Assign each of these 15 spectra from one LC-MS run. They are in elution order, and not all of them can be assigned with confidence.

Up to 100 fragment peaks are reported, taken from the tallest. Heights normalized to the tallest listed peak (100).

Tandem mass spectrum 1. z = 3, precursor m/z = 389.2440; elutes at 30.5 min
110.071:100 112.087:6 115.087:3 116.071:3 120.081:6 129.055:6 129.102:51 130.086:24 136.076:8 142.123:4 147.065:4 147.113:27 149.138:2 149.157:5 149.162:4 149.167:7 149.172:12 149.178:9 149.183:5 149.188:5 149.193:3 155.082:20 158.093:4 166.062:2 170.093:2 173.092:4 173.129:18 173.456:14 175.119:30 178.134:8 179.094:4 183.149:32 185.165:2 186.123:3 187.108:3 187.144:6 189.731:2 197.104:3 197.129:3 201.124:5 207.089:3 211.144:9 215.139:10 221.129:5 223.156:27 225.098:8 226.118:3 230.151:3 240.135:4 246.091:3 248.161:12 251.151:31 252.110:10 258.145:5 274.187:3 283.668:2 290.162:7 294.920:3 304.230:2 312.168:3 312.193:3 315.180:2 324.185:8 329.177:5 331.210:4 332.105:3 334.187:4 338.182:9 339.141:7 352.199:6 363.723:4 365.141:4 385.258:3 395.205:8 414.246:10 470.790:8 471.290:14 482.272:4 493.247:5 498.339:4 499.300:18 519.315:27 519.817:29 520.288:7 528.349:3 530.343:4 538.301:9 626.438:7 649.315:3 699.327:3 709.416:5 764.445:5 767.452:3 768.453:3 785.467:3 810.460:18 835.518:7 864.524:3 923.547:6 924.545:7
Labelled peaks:
- y1, 175.119
- y2, 274.187
- y3, 331.210
- y5, 499.300
- y7++, 363.723
- y8++, 414.246
- y9++, 470.790
- y10++, 519.315
- b8, 835.518
- y1-NH3, 158.093
- y5-NH3, 482.272
- y7-NH3, 709.416
- y8-NH3, 810.460
- y9-NH3, 923.547
- imm(R-NH3), 112.087
- y10++ isotope, 519.817
Suggested sequence: KPITARPAGVR 99%

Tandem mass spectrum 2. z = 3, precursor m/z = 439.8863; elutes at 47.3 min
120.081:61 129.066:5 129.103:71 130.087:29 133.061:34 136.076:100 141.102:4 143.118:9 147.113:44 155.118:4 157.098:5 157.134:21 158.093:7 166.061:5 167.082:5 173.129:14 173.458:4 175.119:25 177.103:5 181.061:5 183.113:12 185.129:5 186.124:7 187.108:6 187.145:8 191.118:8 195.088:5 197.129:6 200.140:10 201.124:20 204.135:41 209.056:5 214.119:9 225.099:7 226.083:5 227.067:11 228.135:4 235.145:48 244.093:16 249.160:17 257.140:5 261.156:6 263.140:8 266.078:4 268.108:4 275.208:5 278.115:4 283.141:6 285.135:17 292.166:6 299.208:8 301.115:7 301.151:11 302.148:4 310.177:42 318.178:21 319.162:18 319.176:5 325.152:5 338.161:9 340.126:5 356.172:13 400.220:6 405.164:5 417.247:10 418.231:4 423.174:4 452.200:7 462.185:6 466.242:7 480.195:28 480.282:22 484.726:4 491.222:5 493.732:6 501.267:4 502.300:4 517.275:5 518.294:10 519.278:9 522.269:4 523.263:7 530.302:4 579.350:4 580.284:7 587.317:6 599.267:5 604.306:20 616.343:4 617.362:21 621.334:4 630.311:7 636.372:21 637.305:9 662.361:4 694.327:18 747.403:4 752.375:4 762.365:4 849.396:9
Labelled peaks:
- y1, 147.113
- y2, 204.135
- y3, 319.162
- y4, 418.231
- y5, 519.278
- y7, 762.365
- y8, 849.396
- y9++, 493.732
- b2, 185.129
- y1-H2O, 129.103
- y1-NH3, 130.087
- y2-H2O, 186.124
- y2-NH3, 187.108
- y3-H2O, 301.151
- y4-H2O, 400.220
- y5-H2O, 501.267
- y6-NH3, 630.311
- y9-H2O++, 484.726
- a2, 157.134
- internal HSN[Deamidated], 340.126
- internal AFH, 356.172
- imm(F), 120.081
Suggested sequence: IAFHSN[Deamidated]QTVDGK 85%; alternatively IAFHSNQ[Deamidated]TVDGK 10%
The site of the modification is ambiguous.

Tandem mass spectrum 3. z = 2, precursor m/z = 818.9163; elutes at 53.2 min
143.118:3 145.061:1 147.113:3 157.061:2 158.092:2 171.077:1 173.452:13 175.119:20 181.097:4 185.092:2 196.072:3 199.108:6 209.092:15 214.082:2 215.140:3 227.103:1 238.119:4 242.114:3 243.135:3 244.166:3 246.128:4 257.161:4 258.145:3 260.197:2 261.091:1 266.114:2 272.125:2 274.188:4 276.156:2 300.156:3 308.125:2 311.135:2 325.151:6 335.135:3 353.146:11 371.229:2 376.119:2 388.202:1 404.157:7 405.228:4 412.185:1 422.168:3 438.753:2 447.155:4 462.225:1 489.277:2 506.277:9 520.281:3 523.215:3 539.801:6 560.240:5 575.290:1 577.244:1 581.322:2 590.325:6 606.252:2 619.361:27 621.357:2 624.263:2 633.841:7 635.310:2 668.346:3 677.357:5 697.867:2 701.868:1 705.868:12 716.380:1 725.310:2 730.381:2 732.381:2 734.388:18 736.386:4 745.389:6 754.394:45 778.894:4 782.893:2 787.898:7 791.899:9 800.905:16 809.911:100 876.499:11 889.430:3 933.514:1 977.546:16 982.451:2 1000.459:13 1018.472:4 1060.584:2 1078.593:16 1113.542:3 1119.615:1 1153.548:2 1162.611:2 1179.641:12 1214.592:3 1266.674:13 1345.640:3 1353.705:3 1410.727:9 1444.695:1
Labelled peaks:
- y1, 175.119
- y2, 274.188
- y3, 405.228
- y4, 506.277
- y5, 619.361
- y6, 734.388
- y7, 876.499
- y7++, 438.753
- y8, 977.546
- y8++, 489.277
- y9, 1078.593
- y9++, 539.801
- y10, 1179.641
- y10++, 590.325
- y11, 1266.674
- y11++, 633.841
- y12, 1353.705
- y12++, 677.357
- y13, 1410.727
- y13++, 705.868
- y14++, 754.394
- b2, 227.103
- b10, 1018.472
- y1-NH3, 158.092
- y2-NH3, 257.161
- y3-NH3, 388.202
- y6-H2O, 716.380
- y9-H2O, 1060.584
- y10-NH3, 1162.611
- y10-H2O++, 581.322
- y12-H2O++, 668.346
- y14-H2O++, 745.389
- b2-H2O, 209.092
- b3-H2O, 266.114
- b4-H2O, 353.146
- b10-H2O, 1000.459
- b11-H2O, 1113.542
- b12-H2O, 1214.592
- b13-H2O, 1345.640
- b14-H2O, 1444.695
- a2, 199.108
- precursor-H2O++, 809.911
- internal GS, 145.061
- internal IT, 215.140
- internal PGS, 242.114
- internal TK[Methyl], 244.166
- internal K[Methyl]D, 258.145
- internal K[Methyl]DI, 371.229
Suggested sequence: EPGSSTTTK[Methyl]DITMVR 90%

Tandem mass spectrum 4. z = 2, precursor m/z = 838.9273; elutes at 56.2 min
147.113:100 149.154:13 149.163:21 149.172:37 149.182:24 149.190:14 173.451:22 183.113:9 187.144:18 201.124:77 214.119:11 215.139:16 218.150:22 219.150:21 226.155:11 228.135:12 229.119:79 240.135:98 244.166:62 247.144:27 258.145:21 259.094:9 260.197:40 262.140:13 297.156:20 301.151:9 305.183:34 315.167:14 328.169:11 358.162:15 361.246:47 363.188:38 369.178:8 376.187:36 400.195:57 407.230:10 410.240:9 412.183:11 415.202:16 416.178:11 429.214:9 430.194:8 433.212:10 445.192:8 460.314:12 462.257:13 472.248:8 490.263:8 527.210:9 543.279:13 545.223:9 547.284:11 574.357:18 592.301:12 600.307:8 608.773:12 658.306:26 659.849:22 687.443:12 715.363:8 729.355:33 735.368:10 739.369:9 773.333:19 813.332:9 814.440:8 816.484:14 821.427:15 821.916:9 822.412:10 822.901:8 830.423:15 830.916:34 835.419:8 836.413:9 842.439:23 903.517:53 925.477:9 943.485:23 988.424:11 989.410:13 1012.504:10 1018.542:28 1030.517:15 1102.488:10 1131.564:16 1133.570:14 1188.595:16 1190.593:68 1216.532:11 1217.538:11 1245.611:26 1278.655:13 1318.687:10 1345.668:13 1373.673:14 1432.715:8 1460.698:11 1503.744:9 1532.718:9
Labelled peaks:
- y1, 147.113
- y2, 260.197
- y3, 361.246
- y4, 460.314
- y5, 574.357
- y6, 687.443
- y7, 816.484
- y8, 903.517
- y9, 1018.542
- y10, 1133.570
- y11, 1190.593
- y12, 1318.687
- y12++, 659.849
- b2, 229.119
- b3, 358.162
- b5, 543.279
- b6, 658.306
- b7, 773.333
- b9, 989.410
- b10, 1102.488
- b11, 1216.532
- b11++, 608.773
- y13-H2O++, 715.363
- a2, 201.124
- internal EKG-H2O, 297.156
- internal KGD, 301.151
- internal EKG, 315.167
- internal KGDN[Deamidated], 416.178
- internal EKGD, 430.194
- internal N[Deamidated]SEL, 445.192
- b11 isotope, 1217.538
Suggested sequence: VEEKGDN[Deamidated]SELNVTIK at M+1 90%

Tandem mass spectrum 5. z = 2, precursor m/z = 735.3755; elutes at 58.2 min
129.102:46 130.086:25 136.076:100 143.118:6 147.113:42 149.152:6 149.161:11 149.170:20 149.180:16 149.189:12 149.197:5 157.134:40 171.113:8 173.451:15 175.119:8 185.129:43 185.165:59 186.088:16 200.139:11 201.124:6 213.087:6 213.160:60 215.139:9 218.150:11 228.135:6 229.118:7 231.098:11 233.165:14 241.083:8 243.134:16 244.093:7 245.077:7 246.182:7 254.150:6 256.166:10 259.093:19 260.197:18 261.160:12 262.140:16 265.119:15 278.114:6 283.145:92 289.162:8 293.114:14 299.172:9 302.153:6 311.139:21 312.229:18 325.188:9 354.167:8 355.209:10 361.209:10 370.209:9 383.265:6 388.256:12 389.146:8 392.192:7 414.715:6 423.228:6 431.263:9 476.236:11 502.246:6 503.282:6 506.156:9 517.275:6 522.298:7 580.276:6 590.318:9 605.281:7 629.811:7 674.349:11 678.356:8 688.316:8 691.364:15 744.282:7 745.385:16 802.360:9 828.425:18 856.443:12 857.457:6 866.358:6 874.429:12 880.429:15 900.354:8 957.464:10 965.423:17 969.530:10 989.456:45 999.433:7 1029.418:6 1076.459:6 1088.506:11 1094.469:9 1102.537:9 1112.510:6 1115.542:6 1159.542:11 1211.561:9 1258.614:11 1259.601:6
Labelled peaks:
- y1, 147.113
- y2, 218.150
- y3, 355.209
- y7, 856.443
- y8, 969.530
- b2, 259.093
- b9, 1115.542
- y1-H2O, 129.102
- y1-NH3, 130.086
- y2-H2O, 200.139
- y2-NH3, 201.124
- b2-H2O, 241.083
- b3-H2O, 354.167
- a2, 231.098
Suggested sequence: EELEIMVRN[Deamidated]HAK 80%

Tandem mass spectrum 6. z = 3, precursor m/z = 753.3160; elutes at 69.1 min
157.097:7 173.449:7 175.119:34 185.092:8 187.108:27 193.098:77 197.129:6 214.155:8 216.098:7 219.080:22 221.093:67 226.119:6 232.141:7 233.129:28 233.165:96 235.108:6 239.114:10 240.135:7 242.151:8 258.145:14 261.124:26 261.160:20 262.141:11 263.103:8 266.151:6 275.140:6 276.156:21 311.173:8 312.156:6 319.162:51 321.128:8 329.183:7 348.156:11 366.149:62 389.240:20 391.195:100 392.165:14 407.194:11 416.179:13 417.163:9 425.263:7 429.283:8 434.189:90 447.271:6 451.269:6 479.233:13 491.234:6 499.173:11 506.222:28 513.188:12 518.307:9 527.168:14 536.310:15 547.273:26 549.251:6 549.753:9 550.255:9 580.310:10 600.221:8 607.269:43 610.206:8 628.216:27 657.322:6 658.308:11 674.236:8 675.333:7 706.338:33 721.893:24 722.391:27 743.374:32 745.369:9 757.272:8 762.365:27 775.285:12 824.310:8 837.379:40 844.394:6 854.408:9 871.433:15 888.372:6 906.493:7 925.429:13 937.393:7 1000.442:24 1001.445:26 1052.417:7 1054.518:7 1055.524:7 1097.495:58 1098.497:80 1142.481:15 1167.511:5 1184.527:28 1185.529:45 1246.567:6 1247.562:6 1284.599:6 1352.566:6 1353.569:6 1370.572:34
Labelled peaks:
- y2, 262.141
- y3, 319.162
- y4, 434.189
- y5, 547.273
- y6, 675.333
- y7, 762.365
- y8, 925.429
- y10, 1142.481
- y12, 1370.572
- b2, 261.160
- b8, 888.372
- y4-H2O, 416.179
- y4-NH3, 417.163
- y6-H2O, 657.322
- y6-NH3, 658.308
- y12-H2O, 1352.566
- a2, 233.165
- internal SQI-H2O, 311.173
- internal SQI, 329.183
- y12-H2O isotope, 1353.569
Suggested sequence: IFDGGC[Carbamidomethyl]HTPMGC[Carbamidomethyl]YSQIN[Deamidated]GDK 99%

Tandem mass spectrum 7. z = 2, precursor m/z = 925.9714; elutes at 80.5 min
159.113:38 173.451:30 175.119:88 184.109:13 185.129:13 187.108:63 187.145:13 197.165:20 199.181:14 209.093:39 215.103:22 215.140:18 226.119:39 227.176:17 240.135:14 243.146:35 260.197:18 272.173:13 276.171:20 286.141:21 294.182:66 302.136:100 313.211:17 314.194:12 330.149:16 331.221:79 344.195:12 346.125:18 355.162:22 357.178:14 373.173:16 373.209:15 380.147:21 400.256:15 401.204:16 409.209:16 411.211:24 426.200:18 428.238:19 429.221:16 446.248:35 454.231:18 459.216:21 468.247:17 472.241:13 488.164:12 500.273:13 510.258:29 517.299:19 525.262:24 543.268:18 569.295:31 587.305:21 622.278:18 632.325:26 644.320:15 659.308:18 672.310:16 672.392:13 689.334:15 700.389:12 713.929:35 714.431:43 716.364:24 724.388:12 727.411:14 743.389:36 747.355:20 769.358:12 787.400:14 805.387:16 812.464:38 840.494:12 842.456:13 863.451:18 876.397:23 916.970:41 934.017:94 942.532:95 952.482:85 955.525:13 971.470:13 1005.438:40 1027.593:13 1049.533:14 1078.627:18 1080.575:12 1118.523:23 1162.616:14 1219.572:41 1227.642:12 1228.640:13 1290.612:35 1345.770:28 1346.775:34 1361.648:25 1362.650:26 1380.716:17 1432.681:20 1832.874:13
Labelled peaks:
- y1, 175.119
- y2, 331.221
- y3, 446.248
- y6, 689.334
- y13++, 805.387
- b5, 587.305
- b6, 700.389
- b7, 863.451
- b8, 1049.533
- b9, 1162.616
- y2-H2O, 313.211
- y2-NH3, 314.194
- y3-H2O, 428.238
- y3-NH3, 429.221
- y4-H2O, 543.268
- y6-NH3, 672.310
- y8-NH3, 971.470
- y11-NH3, 1362.650
- b5-H2O, 569.295
- a6, 672.392
- precursor-H2O++, 916.970
- internal TED, 346.125
- internal IGAN[Deamidated], 357.178
Suggested sequence: KITEDLYWIGAN[Deamidated]DRR 95%

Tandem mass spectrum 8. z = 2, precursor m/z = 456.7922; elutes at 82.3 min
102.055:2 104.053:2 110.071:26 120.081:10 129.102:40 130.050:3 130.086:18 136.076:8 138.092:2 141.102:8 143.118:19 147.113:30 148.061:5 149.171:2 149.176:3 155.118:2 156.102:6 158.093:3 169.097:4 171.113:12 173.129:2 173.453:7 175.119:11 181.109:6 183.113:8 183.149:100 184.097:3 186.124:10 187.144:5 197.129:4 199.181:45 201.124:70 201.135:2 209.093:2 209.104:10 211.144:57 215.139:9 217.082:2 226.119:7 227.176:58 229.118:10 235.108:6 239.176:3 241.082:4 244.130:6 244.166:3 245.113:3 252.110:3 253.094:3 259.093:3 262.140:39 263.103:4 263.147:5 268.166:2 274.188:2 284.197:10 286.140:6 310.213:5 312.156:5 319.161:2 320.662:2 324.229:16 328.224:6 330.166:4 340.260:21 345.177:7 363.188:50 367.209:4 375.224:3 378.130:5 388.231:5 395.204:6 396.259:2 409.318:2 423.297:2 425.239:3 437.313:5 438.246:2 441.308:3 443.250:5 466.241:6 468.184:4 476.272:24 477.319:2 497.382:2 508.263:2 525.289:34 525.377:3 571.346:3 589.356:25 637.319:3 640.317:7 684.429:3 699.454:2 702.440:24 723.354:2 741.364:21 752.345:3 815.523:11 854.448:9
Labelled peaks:
- y1, 147.113
- y2, 262.140
- y3, 363.188
- y4, 476.272
- y5, 589.356
- y6, 702.440
- y7, 815.523
- b2, 211.144
- b3, 324.229
- b4, 437.313
- y1-H2O, 129.102
- y1-NH3, 130.086
- y2-H2O, 244.130
- y2-NH3, 245.113
- y3-H2O, 345.177
- y5-H2O, 571.346
- y6-H2O, 684.429
- a2, 183.149
- a4, 409.318
- internal LLT-H2O, 310.213
- internal LTD-H2O, 312.156
- internal LLT, 328.224
- internal LTD, 330.166
- internal LIL, 340.260
- internal ILLT, 441.308
- internal LLTD, 443.250
Suggested sequence: PLILLTDK 95%

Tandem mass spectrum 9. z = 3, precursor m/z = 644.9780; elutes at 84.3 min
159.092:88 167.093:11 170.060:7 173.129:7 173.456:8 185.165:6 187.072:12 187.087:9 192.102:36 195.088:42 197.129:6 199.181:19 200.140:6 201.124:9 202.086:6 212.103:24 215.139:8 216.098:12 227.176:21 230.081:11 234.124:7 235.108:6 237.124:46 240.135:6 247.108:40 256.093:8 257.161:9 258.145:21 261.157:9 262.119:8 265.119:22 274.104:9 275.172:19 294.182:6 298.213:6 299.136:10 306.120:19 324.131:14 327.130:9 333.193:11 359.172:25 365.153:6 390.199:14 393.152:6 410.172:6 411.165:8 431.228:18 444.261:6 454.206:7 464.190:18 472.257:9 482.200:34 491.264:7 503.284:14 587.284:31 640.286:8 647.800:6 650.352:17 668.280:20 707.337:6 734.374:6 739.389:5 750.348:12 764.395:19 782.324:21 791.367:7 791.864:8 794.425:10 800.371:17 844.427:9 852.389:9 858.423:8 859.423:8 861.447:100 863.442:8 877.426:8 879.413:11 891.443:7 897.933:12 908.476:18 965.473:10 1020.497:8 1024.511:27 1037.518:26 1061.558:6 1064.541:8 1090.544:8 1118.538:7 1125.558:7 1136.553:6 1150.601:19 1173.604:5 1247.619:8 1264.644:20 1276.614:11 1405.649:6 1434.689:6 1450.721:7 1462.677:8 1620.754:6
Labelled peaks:
- y2, 333.193
- y4, 491.264
- y6, 794.425
- y7, 908.476
- y8, 1037.518
- y9, 1150.601
- y10, 1264.644
- y11, 1450.721
- y15++, 897.933
- b2, 195.088
- b3, 324.131
- b4, 411.165
- b5, 482.200
- b6, 668.280
- b7, 782.324
- b11++, 647.800
- b14++, 800.371
- y7-NH3, 891.443
- y8-NH3, 1020.497
- y10-NH3, 1247.619
- b3-H2O, 306.120
- b4-H2O, 393.152
- b5-H2O, 464.190
- b14-H2O++, 791.367
- b14-NH3++, 791.864
- a2, 167.093
- a5, 454.206
- a6, 640.286
- internal GES-H2O, 256.093
- internal GES, 274.104
- imm(W), 159.092
Suggested sequence: HGESAWNLENRFTGWK at M+1 99%

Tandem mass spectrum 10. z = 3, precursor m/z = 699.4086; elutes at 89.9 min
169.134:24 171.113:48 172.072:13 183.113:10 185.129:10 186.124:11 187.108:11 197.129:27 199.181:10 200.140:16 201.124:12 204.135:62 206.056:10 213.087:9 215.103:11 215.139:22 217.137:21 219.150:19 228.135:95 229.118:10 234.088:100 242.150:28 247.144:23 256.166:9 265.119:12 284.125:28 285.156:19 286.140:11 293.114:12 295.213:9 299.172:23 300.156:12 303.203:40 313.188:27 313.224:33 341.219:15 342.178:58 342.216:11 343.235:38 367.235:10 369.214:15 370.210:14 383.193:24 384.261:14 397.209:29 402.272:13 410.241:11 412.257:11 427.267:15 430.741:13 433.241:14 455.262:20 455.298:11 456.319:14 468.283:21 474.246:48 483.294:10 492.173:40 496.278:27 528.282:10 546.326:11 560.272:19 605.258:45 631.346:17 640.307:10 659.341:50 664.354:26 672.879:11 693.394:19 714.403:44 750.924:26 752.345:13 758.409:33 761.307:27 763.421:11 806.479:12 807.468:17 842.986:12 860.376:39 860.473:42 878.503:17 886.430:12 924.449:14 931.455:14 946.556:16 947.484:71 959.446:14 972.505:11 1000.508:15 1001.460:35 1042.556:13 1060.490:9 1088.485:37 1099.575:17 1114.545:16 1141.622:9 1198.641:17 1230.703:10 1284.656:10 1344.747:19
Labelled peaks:
- y2, 204.135
- y3, 303.203
- y4, 402.272
- y9, 946.556
- y12, 1230.703
- y13, 1344.747
- y13++, 672.879
- y15++, 750.924
- y16++, 807.468
- y17++, 842.986
- y18++, 878.503
- b2, 171.113
- b3, 228.135
- b4, 341.219
- b5, 412.257
- b6, 483.294
- y2-H2O, 186.124
- y2-NH3, 187.108
- y4-H2O, 384.261
- a3, 200.140
- a4, 313.224
- a6, 455.298
- internal GIA, 242.150
- internal IAA, 256.166
- internal GNI, 285.156
- internal GIAA, 313.188
- internal ISK[Methyl], 343.235
Suggested sequence: GIGIAALGVNGNISK[Methyl]TDVVVGK 75%; alternatively GIGIAALGVNGNISKTD[Methyl]VVVGK 10%
The site of the modification is ambiguous.

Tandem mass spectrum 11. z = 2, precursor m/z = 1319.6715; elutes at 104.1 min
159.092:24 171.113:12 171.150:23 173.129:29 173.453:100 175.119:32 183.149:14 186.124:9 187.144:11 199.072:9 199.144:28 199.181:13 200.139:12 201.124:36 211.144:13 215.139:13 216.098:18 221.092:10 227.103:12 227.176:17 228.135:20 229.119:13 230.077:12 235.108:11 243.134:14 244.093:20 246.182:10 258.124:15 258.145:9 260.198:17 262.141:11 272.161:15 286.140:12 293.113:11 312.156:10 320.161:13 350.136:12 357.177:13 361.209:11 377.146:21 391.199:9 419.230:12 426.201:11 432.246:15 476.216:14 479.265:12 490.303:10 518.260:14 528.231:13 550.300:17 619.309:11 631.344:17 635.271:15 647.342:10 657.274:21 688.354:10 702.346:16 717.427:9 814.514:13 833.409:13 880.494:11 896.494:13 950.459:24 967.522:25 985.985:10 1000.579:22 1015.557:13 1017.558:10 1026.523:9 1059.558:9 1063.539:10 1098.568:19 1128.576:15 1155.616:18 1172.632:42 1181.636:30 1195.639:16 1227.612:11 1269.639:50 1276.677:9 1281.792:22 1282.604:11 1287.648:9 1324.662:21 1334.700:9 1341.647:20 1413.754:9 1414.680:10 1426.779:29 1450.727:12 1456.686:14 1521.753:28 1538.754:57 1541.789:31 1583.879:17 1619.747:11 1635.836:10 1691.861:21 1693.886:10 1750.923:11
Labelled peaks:
- y2, 262.141
- y3, 361.209
- y4, 432.246
- y7, 814.514
- y9, 1000.579
- y11, 1172.632
- y12, 1287.648
- y13, 1450.727
- y14, 1521.753
- y16, 1691.861
- y24++, 1269.639
- b2, 199.144
- b6, 647.342
- b8, 833.409
- b16-H2O, 1619.747
- a2, 171.150
- internal GDA, 244.093
- internal DLG, 286.140
- internal VGY, 320.161
- internal GYE, 350.136
- internal ADLG, 357.177
- internal VVGY, 419.230
Suggested sequence: VVVGYEADLGLAYDGDADRLIAVDK at M+1 99%

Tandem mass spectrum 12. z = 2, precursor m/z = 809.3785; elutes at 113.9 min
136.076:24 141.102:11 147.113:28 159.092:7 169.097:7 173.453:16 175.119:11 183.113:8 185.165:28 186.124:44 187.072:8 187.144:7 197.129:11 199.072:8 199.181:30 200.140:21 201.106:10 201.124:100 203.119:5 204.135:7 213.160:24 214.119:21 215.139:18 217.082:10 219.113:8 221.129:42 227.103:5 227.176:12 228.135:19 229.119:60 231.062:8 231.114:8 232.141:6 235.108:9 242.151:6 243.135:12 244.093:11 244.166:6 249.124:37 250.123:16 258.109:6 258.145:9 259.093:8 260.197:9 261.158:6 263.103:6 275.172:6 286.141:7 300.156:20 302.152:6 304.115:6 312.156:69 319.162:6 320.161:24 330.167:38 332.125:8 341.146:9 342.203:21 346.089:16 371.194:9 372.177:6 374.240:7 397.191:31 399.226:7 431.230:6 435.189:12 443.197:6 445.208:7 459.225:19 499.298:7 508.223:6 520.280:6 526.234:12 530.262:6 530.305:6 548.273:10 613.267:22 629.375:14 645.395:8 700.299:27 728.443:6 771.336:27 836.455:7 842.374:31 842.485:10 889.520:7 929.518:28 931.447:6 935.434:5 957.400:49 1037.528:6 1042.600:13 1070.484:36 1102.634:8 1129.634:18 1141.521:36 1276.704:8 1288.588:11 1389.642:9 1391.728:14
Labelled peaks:
- y1, 147.113
- y2, 250.123
- y3, 397.191
- y4, 526.234
- y5, 613.267
- y6, 700.299
- y7, 771.336
- y8, 842.374
- y9, 957.400
- y10, 1070.484
- y11, 1141.521
- y12, 1288.588
- y13, 1389.642
- b2, 229.119
- b3, 330.167
- b5, 548.273
- y4-H2O, 508.223
- b3-H2O, 312.156
- b4-H2O, 459.225
- b5-H2O, 530.262
- a2, 201.124
- a5, 520.280
- internal DA, 187.072
- internal IT-CO, 187.144
- internal IT-H2O, 197.129
- internal SE-H2O, 199.072
- internal IT, 215.139
- internal SE, 217.082
- internal FA, 219.113
- internal TF-CO, 221.129
- internal TF-H2O, 231.114
- internal TF, 249.124
- internal DAA, 258.109
- internal ALD, 300.156
- internal TFA-H2O, 302.152
- internal SSE, 304.115
- internal TFA, 320.161
- internal ALDA, 371.194
Suggested sequence: DITFALDAASSEFCK 99%

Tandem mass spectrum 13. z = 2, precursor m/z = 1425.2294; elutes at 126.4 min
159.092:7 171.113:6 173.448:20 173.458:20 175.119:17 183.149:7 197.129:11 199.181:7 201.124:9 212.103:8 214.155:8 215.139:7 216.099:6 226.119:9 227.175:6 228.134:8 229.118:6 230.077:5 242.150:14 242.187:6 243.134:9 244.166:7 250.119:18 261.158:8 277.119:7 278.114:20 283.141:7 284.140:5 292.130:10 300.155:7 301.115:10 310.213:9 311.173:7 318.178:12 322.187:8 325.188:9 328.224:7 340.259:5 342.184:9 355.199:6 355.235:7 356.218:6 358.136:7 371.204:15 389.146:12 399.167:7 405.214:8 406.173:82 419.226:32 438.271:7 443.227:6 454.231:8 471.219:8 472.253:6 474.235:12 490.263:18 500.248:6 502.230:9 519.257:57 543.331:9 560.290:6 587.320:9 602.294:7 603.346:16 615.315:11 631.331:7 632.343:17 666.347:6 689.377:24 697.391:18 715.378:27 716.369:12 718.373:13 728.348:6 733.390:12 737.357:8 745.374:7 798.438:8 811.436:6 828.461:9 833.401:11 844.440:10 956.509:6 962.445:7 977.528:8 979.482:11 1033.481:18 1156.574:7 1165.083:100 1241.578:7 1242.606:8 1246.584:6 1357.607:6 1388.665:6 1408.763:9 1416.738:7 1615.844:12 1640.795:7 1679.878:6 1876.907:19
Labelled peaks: no assignments
Suggested sequence: no reliable match

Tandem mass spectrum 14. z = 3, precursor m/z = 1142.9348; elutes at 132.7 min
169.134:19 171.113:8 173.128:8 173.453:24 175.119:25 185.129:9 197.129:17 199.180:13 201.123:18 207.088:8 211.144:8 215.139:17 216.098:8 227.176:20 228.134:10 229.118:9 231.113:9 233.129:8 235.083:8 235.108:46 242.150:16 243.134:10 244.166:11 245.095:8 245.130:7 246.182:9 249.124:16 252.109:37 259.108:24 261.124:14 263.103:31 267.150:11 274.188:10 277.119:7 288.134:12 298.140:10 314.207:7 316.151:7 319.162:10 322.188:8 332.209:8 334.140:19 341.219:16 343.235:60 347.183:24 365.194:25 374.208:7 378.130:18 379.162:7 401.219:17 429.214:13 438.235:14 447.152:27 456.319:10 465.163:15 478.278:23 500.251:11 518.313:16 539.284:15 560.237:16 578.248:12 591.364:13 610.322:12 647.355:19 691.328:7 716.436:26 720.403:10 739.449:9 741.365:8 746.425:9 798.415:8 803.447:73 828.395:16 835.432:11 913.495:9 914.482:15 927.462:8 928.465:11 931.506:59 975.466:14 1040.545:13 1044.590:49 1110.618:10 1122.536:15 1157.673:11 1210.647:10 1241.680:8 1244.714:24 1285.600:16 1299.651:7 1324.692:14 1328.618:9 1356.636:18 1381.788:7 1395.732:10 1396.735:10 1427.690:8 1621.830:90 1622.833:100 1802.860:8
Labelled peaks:
- y2, 246.182
- y3, 343.235
- y4, 456.319
- y6, 716.436
- y13, 1381.788
- b2, 252.109
- b3, 365.194
- b4, 478.278
- b5, 591.364
- b6, 720.403
- b7, 835.432
- b11, 1328.618
- b12, 1427.690
- b2-NH3, 235.083
- b3-H2O, 347.183
Suggested sequence: HNLLLEDYSQDVIMLM[Oxidation]LHASSLGLPYLPVK at M+1 45%; alternatively HNLLLEDYSQDVIM[Oxidation]LMLHASSLGLPYLPVK at M+1 45%
The site of the modification is ambiguous.

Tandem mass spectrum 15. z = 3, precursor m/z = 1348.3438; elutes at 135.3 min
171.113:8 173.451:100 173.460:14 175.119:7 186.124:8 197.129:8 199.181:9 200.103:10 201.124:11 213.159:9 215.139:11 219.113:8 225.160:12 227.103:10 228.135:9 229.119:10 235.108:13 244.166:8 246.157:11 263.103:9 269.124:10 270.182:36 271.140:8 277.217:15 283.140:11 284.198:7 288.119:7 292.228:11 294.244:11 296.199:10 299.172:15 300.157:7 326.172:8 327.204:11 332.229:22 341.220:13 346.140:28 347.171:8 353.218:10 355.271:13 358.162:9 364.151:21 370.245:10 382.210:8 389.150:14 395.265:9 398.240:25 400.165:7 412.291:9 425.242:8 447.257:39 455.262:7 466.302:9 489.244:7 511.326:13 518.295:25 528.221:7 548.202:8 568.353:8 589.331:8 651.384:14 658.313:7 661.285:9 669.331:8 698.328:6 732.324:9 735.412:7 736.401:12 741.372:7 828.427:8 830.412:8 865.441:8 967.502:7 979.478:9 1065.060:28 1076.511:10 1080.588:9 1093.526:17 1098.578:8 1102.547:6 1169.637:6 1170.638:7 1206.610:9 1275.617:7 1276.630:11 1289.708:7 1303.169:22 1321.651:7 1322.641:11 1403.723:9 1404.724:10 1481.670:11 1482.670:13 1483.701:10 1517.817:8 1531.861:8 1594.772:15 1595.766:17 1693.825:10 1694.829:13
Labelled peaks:
- y3, 332.229
- y4, 447.257
- y5, 518.295
- y6, 589.331
- y7, 736.401
- y8, 865.441
- y9, 979.478
- y10, 1093.526
- y11, 1206.610
- y12, 1321.651
- y13, 1481.670
- y14, 1594.772
- y15, 1693.825
- b3, 270.182
- b6, 511.326
- b7, 568.353
- b14, 1169.637
- y10-NH3, 1076.511
- y13-H2O++, 732.324
- b8-H2O, 651.384
- b12-H2O, 967.502
- b13-H2O, 1080.588
- internal AQA, 271.140
- internal GII, 284.198
- internal TEG, 288.119
- internal IGAG, 299.172
- internal GIIG, 341.220
- internal QAF, 347.171
- internal LC[Carbamidomethyl]D, 389.150
- b14 isotope, 1170.638
- y13 isotope, 1482.670
- y14 isotope, 1595.766
- y15 isotope, 1694.829
Suggested sequence: VGIIGAGTMGAGIAQAFAQTEGFTVVLC[Carbamidomethyl]DINNEFAAN[Deamidated]GKK at M+1 90%

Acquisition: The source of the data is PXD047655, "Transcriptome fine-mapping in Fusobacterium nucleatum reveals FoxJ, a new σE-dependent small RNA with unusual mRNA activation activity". Source organism: Fusobacterium nucleatum subsp. nucleatum ATCC 23726. Sample conditions: strain: ATCC 23726; material: cells; genome: NZ_CP028109.1. Protease: trypsin. MS2 spectra: HCD, acquired on Orbitrap Fusion.